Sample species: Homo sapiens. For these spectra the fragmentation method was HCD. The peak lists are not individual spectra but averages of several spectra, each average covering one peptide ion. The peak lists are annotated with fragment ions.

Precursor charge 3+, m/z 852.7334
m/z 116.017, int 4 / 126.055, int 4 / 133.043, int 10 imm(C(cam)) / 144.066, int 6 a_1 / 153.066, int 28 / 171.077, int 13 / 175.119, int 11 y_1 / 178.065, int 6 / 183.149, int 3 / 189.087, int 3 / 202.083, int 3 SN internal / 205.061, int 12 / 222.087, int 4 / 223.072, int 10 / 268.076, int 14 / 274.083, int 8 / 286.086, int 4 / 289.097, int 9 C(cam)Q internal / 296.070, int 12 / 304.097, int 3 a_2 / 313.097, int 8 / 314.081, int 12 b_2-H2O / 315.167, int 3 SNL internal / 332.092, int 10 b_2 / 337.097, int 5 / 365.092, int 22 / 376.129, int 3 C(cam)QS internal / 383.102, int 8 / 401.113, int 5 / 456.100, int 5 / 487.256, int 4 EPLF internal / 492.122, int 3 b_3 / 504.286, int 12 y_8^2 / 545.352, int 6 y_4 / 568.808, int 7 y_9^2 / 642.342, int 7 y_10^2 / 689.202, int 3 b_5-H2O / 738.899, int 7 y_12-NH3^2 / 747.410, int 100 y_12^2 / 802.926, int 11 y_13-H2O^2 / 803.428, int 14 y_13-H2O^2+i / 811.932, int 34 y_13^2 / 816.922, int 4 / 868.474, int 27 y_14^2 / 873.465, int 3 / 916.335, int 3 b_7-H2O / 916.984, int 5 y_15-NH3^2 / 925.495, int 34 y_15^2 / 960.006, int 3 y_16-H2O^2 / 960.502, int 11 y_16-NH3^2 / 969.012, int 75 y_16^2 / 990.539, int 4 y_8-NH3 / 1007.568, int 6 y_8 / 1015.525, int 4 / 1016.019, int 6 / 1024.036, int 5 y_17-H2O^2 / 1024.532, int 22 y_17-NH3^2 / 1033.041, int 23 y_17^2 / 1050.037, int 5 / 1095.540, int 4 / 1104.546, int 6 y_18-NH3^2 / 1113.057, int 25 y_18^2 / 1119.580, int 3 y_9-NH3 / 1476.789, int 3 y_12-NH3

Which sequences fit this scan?
(ac)-EC(cam)C(cam)QSNLEPLFEGYIETLRR
ID confidence: 99%

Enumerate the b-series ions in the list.
b2 and b3.

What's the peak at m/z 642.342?
m/z 642.342: y_10^2, the last 10 residues (FEGYIETLRR), charge 2+.

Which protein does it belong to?
Keratin, type II cuticular Hb6 (KRT86, O43790), residues 145 to 164; number of other genes with the same peptide: 1.